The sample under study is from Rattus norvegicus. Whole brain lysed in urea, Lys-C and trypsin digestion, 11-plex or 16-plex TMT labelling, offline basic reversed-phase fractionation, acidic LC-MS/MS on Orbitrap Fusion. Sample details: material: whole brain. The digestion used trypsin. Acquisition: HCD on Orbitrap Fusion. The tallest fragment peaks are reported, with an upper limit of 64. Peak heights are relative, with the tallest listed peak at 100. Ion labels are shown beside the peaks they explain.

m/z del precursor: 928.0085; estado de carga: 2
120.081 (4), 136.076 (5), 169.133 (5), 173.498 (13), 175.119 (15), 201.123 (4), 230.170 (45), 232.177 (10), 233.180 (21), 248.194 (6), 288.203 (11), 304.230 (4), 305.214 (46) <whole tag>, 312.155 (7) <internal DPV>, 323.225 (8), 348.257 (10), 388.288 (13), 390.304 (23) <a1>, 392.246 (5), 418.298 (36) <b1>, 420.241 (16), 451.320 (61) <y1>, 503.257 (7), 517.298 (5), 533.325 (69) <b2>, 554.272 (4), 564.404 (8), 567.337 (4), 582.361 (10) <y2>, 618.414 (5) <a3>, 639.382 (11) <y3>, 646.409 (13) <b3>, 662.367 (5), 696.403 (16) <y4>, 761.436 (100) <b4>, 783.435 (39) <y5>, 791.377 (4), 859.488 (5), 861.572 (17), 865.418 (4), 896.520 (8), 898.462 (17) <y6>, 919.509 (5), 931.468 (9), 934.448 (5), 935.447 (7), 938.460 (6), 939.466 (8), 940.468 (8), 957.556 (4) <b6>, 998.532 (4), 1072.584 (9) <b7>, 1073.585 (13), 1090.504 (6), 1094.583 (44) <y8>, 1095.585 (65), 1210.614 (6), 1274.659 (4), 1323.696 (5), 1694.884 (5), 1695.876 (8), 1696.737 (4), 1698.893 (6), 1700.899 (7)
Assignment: (+304.21)-LDLDPVDSGGMK(+304.21) - confident
Mods: a TMTpro tag on the N-terminus and a TMTpro tag on K12 | Theoretical neutral mass: 1854.0054 Da | Precursor error: -1.6 ppm | Explained intensity: 53% | Backbone bonds with an ion: 10 of 11 | Protein: Uncharacterized protein C6orf47 homolog (G4, Q6MG51) | Location: 114-125 | Precursor neutral mass: 1854.002 Da | Stretches of unproven order: P5-V6